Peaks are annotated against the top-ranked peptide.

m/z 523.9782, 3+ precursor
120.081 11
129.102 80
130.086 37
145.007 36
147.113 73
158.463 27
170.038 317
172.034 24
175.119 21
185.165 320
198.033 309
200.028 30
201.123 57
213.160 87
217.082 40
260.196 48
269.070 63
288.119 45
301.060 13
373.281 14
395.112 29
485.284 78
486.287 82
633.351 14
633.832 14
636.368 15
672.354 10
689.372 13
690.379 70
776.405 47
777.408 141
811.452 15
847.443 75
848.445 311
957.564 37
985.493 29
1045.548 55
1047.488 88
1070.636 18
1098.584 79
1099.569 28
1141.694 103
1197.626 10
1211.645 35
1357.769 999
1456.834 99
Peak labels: 147.11: y1, 260.20: y2, 373.28: y3, 957.56: y8, 1141.69: y10, 1357.77: y12, 1456.83: y13, 486.29: y13+++, 213.16: b2, 1098.58: b10, 129.10: y1-H2O, 130.09: y1-NH3, 185.17: a2, 217.08: internal SE, 288.12: internal SEA
Peptide matches:
  LVSEALAEREVLLK (firm, 99%)
Chemical formula: C70H124N18O22; Calculated monoisotopic mass: 1568.9138 Da; Error: -0.6 ppm; Protein's organism: Escherichia coli; Order not shown by the fragments: S3-E4, A5-L6, A7-E10

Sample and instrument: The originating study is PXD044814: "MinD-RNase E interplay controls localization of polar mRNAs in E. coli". Organism of origin: Escherichia coli. The sample: strain: chi1488 (minicell-producing); material: minicells (cell poles); extract: anti-GFP pull-down of MS2-GFP-bound RNA, on-bead tryptic digest. Proteins were digested with trypsin. MS/MS acquired on Q Exactive Plus. These are deconvoluted peaks, so an ion of higher charge, the precursor included, can appear at its 1+ m/z.